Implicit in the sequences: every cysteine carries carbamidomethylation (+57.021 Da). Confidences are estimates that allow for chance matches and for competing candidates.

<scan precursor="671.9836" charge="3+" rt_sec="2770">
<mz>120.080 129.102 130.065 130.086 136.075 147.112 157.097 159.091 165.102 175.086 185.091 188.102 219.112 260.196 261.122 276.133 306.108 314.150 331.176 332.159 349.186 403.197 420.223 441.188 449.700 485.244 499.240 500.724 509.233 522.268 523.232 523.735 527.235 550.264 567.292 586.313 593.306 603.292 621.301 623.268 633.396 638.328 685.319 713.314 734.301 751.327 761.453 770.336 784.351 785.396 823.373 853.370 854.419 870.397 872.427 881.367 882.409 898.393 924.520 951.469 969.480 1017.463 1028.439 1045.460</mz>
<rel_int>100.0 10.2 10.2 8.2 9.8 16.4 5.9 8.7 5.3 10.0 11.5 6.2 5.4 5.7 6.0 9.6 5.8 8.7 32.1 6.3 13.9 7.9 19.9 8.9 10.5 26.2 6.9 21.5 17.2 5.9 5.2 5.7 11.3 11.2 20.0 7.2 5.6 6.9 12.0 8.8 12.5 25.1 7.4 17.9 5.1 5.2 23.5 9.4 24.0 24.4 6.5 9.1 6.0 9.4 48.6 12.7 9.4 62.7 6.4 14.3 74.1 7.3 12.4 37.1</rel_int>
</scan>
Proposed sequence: FQNHWANFPSFAFAW[Oxidation]K [good]
Modified residues: oxidation on W15
Formula: C100H124N24O22
Calculated mass: 2012.9322 Da
Precursor error: -1.6 ppm
Share of listed intensity explained: 77%
Backbone bonds with an ion: 13 of 15
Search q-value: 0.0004
Residues whose order the peaks leave open: F1-Q2, N3-H4
Assigned peaks:
147.112: y1
349.186: y2
420.223: y3
567.292: y4
638.328: y5
785.396: y6
872.427: y7
969.480: y8
485.244: y8^2+
276.133: b2
527.235: b4
713.314: b5
784.351: b6
898.393: b7
449.700: b7^2+
1045.460: b8
523.232: b8^2+
129.102: y1-H2O
130.086: y1-NH3
331.176: y2-H2O
332.159: y2-NH3
403.197: y3-NH3
550.264: y4-NH3
621.301: y5-NH3
854.419: y7-H2O
951.469: y8-H2O
881.367: b7-NH3
441.188: b7-NH3^2+
1028.439: b8-NH3
499.240: a4
685.319: a5
870.397: a7
1017.463: a8
157.097: PS-CO internal
185.091: PS internal
219.112: FA internal
120.080: immonium F
159.091: immonium W
523.735: b8^2+ iso1

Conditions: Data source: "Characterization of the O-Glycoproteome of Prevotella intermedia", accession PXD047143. Species sampled: Prevotella intermedia ATCC 25611 = DSM 20706. Sample conditions: strain: ATCC 25611. The proteins underwent trypsin digestion. Source instrument: Orbitrap Fusion Lumos.